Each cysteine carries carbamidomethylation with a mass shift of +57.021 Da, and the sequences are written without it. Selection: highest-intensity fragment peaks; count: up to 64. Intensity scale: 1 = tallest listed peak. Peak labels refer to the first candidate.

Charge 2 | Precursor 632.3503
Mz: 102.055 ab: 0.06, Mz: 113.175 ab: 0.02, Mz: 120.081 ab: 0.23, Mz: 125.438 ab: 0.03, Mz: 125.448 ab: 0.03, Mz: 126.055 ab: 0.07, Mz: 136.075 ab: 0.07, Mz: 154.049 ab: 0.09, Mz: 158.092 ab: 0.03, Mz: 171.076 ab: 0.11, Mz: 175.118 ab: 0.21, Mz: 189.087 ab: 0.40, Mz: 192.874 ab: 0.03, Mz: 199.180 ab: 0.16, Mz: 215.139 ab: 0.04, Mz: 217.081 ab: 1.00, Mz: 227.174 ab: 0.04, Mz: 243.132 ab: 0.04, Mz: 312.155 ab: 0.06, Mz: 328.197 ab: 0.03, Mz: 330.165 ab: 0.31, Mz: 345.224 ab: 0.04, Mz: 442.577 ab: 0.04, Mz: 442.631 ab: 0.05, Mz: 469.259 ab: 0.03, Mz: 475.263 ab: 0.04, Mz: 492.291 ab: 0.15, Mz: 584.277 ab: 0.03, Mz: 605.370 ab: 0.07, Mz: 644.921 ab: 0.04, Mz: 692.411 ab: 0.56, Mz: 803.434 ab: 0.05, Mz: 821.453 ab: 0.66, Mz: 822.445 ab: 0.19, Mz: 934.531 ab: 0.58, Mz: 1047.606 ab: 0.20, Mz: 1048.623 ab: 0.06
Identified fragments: 175.118 -> y1 +R; 345.224 -> y3 +GL; 492.291 -> y4 +F; 605.370 -> y5 +I; 692.411 -> y6 +S; 821.453 -> y7 +E; 934.531 -> y8 +L; 1047.606 -> y9 +L; 217.081 -> b2 +SE; 330.165 -> b3 +L; 158.092 -> y1-NH3; 328.197 -> y3-NH3; 475.263 -> y4-NH3; 803.434 -> y7-H2O; 312.155 -> b3-H2O; 189.087 -> a2; 199.180 -> internal-LL-CO; 215.139 -> internal-EL-CO; 227.174 -> internal-LL; 243.132 -> internal-EL; 102.055 -> immonium E; 120.081 -> immonium F
Proposed sequence: SELLESIFGLR (0.65) or SELLESLFGIR (0.30)
Observed mass: 1262.686 Da

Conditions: Conditions of this sample: material: cell pellet. For digestion, trypsin was used. MS/MS acquired on Q Exactive.